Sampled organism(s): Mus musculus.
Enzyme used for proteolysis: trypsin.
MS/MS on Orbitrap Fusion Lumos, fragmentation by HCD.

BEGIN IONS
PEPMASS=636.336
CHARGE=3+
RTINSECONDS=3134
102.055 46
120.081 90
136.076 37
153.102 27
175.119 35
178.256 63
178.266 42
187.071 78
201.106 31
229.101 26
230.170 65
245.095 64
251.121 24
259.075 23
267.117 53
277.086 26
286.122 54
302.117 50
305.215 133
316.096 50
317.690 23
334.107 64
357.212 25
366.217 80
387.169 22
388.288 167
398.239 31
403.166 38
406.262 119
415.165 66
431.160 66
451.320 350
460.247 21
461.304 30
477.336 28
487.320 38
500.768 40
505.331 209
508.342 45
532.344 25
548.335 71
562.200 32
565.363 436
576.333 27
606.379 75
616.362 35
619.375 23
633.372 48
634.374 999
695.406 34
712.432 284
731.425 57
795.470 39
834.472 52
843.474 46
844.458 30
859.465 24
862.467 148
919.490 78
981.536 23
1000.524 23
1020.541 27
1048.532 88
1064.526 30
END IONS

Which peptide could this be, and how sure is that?
[TMTpro]-TVEPMGEM[Oxidation]FNK[TMTpro]
Confidence: almost certain

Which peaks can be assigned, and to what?
102.055 → Imm-E
120.081 → Imm-F
187.071 → int GE
201.106 → int PM-CO
229.101 → int PM
259.075 → int EM[Oxidation]-H2O
277.086 → int EM[Oxidation]
286.122 → int PMG
305.215 → whole tag
316.096 → int GEM[Oxidation]-H2O
334.107 → int GEM[Oxidation]
406.262 → b1
415.165 → int EPMG
451.320 → y1
477.336 → a2
487.320 → b2-H2O
505.331 → b2
548.335 → y2-NH3
562.200 → int PMGEM[Oxidation]
565.363 → y2
606.379 → a3
616.362 → b3-H2O
634.374 → b3
695.406 → y3-NH3
712.432 → y3
731.425 → b4
795.470 → y4-CH4SO
834.472 → a5
844.458 → b5-H2O
859.465 → y4
862.467 → b5
919.490 → b6
981.536 → y6-CH4SO
1020.541 → a7
1048.532 → b7

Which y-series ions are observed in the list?
y1, y2, y3 and y4.